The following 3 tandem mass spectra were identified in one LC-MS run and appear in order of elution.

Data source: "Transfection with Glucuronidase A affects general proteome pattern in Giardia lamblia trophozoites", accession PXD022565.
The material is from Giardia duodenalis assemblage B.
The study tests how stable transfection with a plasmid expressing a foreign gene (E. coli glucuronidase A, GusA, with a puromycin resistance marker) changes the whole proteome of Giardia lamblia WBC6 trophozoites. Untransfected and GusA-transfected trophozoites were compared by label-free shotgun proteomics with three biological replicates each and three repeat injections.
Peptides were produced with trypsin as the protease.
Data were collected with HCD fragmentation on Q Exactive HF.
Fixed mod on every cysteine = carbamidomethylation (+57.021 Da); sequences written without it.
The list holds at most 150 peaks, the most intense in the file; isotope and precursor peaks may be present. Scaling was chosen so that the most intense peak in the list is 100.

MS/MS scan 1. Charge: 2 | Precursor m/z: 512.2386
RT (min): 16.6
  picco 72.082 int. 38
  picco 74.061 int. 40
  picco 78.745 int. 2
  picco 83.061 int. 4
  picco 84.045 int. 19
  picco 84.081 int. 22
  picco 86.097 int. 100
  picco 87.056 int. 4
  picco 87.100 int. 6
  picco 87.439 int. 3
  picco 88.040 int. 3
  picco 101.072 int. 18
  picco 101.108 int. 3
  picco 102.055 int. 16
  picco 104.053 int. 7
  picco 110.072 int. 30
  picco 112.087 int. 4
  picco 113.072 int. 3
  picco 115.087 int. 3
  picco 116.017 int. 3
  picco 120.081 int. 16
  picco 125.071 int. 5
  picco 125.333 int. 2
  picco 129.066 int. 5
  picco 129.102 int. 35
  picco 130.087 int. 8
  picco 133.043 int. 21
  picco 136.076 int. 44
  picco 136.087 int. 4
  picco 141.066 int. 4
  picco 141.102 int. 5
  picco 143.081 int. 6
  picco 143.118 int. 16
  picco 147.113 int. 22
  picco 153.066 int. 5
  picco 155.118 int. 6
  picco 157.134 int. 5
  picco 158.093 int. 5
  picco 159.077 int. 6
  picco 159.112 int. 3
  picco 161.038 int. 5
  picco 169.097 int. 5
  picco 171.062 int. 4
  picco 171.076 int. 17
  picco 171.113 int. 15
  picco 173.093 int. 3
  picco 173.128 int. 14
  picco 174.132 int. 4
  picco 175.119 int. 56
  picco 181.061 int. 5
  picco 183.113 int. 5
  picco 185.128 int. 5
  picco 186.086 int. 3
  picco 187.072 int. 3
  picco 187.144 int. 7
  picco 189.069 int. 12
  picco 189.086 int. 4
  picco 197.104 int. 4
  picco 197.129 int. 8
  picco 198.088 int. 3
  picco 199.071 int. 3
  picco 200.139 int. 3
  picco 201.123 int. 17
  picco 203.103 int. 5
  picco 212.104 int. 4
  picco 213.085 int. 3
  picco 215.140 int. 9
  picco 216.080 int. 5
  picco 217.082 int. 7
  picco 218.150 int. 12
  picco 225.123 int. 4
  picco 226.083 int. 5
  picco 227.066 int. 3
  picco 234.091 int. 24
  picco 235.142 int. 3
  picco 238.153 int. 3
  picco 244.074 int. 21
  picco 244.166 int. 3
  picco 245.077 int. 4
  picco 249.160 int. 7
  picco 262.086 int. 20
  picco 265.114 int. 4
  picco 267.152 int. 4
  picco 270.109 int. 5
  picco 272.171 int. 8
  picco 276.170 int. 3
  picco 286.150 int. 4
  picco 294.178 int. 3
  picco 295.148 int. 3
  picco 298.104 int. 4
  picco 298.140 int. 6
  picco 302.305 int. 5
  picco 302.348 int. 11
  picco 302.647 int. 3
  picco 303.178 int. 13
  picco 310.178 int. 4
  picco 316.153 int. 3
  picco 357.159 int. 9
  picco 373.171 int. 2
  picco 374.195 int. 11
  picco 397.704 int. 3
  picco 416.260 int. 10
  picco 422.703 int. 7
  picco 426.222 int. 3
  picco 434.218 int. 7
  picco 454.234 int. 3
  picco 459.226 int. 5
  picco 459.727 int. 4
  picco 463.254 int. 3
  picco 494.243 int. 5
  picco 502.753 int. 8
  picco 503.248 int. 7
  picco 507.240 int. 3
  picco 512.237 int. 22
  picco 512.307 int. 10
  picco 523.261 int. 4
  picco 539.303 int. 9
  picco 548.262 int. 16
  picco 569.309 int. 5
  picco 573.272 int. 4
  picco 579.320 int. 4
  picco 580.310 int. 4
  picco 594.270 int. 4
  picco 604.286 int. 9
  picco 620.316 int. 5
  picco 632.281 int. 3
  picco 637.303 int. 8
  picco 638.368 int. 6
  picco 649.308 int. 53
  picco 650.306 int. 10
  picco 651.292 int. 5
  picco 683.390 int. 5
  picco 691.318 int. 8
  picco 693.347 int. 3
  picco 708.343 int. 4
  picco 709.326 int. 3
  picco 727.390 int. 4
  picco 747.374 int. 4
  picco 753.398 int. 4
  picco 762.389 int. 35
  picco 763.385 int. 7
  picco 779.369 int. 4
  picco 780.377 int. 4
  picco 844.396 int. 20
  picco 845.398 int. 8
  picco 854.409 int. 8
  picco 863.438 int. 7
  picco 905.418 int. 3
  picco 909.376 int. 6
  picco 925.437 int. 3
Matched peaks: 175.119 [y_1 +R], 434.218 [y_3 +CV], 548.262 [y_4 +N], 649.308 [y_5 +T], 762.389 [y_6 +I], 863.438 [y_7 +T], 262.086 [b_2 +CT], 158.093 [y_1-NH3], 632.281 [y_5-NH3], 316.153 [y_5-H2O 2+], 244.074 [b_2-H2O], 357.159 [b_3-H2O], 133.043 [a_1], 234.091 [a_2], 512.237 [prec 2+], 72.082 [Imm-V], 74.061 [Imm-T], 86.097 [Imm-L/I], 87.056 [Imm-N], 112.087 [Imm-R-NH3], 87.100 [Imm-L/I iso1], 245.077 [b_2-H2O iso1], 650.306 [y_5 iso1]
Hits: {"CTITNCVR": 0.99}
Cleavages seen: 6 of 7 | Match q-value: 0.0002

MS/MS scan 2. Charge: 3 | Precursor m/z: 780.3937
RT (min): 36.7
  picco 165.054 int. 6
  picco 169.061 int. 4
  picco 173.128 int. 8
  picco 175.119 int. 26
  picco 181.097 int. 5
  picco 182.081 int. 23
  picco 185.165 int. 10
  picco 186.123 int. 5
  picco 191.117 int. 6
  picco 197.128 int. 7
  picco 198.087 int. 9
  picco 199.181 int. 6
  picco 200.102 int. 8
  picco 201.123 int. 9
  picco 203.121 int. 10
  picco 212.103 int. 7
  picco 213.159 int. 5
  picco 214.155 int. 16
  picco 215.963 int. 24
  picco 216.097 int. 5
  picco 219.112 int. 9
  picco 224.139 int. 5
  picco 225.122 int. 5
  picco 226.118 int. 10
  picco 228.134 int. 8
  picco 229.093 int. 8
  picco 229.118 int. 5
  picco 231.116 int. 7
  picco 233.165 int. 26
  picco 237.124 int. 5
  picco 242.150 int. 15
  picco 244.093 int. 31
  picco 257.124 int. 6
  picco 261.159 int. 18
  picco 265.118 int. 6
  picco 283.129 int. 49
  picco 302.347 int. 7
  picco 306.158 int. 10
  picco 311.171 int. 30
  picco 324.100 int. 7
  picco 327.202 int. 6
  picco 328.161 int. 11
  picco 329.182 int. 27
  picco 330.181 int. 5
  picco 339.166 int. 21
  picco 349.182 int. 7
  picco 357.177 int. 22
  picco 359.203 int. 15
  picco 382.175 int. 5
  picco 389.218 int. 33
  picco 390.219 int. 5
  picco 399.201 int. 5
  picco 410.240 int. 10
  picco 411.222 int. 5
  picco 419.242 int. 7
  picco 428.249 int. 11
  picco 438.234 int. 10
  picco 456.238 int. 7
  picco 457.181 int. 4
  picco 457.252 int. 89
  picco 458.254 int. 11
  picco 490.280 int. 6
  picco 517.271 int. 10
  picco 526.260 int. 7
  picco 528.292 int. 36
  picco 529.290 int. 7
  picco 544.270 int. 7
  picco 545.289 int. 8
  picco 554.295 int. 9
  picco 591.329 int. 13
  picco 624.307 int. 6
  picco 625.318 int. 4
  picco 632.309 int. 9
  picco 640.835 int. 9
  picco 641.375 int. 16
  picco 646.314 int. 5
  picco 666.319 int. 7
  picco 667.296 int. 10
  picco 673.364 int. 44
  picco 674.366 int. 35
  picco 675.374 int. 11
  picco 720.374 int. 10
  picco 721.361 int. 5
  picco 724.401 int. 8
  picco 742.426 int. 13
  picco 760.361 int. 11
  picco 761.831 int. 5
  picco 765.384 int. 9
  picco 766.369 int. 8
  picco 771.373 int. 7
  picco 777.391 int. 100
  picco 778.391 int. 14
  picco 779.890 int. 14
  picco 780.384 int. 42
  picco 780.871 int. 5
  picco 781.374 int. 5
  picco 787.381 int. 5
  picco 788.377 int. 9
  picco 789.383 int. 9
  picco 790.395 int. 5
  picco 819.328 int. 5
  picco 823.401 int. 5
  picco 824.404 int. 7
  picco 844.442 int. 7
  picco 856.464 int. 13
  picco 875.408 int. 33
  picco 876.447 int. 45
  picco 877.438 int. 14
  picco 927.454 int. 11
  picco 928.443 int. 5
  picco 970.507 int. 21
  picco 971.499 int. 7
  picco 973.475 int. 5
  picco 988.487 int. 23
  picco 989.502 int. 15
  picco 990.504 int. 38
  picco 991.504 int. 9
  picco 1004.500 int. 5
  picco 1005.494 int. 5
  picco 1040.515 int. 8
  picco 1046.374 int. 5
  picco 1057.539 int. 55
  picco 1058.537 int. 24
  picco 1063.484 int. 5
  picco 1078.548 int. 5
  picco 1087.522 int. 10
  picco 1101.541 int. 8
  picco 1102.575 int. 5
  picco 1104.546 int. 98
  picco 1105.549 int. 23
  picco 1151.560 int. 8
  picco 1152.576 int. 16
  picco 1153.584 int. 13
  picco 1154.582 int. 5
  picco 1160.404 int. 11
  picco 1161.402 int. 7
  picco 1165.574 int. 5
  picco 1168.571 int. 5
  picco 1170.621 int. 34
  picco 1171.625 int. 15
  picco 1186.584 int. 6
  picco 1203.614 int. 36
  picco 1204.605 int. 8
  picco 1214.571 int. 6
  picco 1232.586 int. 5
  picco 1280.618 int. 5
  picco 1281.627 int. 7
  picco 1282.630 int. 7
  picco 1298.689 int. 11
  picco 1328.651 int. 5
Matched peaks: 175.119 [y_1 +R], 359.203 [y_3 +PS], 517.271 [y_5 +SA], 632.309 [y_6 +D], 760.361 [y_7 +Q], 988.487 [y_9 +LD], 1101.541 [y_10 +L], 1232.586 [y_11 +M], 200.102 [b_2 +AQ], 257.124 [b_3 +G], 724.401 [b_7], 554.295 [b_11 2+], 1214.571 [y_11-H2O], 989.502 [b_10-NH3], 545.289 [b_11-H2O 2+]
Hits: {"AQGRPLTPNATMLLDQDSAPSR": 0.90}
Cleavages seen: 11 of 21 | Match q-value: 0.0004

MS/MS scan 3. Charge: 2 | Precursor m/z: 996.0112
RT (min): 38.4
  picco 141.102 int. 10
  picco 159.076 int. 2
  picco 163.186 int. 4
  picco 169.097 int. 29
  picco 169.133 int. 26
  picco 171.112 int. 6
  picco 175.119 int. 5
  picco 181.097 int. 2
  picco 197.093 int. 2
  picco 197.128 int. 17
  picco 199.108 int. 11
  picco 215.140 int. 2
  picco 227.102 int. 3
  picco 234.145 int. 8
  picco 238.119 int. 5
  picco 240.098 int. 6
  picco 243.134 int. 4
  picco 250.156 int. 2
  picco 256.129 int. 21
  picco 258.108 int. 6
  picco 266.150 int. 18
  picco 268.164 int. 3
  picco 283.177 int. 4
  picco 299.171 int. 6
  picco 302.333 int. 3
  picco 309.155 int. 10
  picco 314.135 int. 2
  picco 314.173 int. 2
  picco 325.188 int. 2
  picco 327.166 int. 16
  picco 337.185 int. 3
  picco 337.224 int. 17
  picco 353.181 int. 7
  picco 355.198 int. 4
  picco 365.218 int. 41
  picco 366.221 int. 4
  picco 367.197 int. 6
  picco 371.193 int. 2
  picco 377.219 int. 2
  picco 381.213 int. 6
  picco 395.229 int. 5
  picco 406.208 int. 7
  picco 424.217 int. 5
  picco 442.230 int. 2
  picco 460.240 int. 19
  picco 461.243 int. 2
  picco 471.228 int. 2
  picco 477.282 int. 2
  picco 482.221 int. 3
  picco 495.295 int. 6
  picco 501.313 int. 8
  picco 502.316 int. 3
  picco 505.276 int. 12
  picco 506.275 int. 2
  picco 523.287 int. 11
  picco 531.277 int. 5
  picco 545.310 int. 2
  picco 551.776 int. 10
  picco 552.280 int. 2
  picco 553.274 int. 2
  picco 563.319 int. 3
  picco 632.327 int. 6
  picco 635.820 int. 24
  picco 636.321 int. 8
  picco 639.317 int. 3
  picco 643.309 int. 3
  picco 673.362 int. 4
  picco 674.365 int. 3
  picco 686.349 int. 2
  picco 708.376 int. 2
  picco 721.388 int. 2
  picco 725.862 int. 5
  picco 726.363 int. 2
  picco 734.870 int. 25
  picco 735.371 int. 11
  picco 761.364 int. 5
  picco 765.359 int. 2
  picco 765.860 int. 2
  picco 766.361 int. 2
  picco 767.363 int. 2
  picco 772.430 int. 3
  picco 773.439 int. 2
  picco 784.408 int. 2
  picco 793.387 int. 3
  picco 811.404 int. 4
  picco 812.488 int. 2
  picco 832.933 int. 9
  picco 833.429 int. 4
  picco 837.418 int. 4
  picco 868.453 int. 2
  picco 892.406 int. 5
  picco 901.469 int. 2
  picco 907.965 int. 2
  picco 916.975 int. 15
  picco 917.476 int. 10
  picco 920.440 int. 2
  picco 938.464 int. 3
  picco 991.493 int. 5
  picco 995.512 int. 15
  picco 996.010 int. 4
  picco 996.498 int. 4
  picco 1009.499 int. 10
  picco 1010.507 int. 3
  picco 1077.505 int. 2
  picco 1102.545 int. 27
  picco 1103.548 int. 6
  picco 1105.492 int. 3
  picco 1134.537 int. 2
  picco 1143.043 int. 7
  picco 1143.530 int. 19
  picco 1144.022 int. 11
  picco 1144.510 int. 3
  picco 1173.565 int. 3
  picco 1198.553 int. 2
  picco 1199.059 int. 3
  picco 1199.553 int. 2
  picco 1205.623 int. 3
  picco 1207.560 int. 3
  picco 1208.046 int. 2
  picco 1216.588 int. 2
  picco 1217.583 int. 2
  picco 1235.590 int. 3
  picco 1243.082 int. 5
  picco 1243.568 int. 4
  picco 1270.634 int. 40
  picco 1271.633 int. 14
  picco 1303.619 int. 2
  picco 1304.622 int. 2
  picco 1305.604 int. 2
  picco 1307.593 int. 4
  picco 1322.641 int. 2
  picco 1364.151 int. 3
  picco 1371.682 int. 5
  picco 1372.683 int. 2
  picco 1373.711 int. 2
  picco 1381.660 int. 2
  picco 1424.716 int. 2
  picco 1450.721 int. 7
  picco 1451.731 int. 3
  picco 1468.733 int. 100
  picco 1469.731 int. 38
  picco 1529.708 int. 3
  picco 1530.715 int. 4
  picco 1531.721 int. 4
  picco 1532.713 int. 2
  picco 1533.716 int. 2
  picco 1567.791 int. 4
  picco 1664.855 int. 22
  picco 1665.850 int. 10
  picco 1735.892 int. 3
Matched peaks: 234.145 [y_2 +SK], 460.240 [y_4 +PE], 531.277 [y_5 +A], 632.327 [y_6 +T], 761.364 [y_7 +E], 892.406 [y_8 +M], 1102.545 [y_10 +PL], 551.776 [y_10 2+], 1270.634 [y_12 +PA], 635.820 [y_12 2+], 1371.682 [y_13 +T], 686.349 [y_13 2+], 1468.733 [y_14 +P], 734.870 [y_14 2+], 1567.791 [y_15 +V], 784.408 [y_15 2+], 1664.855 [y_16 +P], 832.933 [y_16 2+], 1735.892 [y_17 +A], 868.453 [y_17 2+], 916.975 [y_18 2+ +P], 159.076 [b_2 +SA], 256.129 [b_3 +P], 327.166 [b_4 +A], 424.217 [b_5 +P], 523.287 [b_6 +V], 721.388 [b_8 +PT], 442.230 [y_4-H2O], 1450.721 [y_14-H2O], 725.862 [y_14-H2O 2+], 907.965 [y_18-H2O 2+], 238.119 [b_3-H2O], 309.155 [b_4-H2O], 406.208 [b_5-H2O], 505.276 [b_6-H2O], 299.171 [a_4], 495.295 [a_6], 996.010 [prec 2+], 141.102 [int AP-CO], 169.097 [int AP], 169.133 [int PV-CO], 171.112 [int PT-CO], 181.097 [int PT-H2O], 197.128 [int PV], 199.108 [int PT], 227.102 [int PE], 266.150 [int PAP], 268.164 [int APV], 314.135 [int PES], 337.185 [int APAP], 365.218 [int PAPV], 367.197 [int PTPA], 395.229 [int PVPT], 471.228 [int PLME], 563.319 [int PAPVPT], 639.317 [int PAPLME], 643.309 [int PLMETA], 366.221 [int PAPV iso1], 461.243 [y_4 iso1], 506.275 [b_6-H2O iso1], 552.280 [y_10 2+ iso1], 636.321 [y_12 2+ iso1], 726.363 [y_14-H2O 2+ iso1], 735.371 [y_14 2+ iso1], 833.429 [y_16 2+ iso1], 917.476 [y_18 2+ iso1], 1103.548 [y_10 iso1], 1271.633 [y_12 iso1], 1372.683 [y_13 iso1], 1451.731 [y_14-H2O iso1], 1469.731 [y_14 iso1], 1665.850 [y_16 iso1]
Hits: {"SAPAPVPTPAPLMETAPESK": 0.99}
Cleavages seen: 14 of 19 | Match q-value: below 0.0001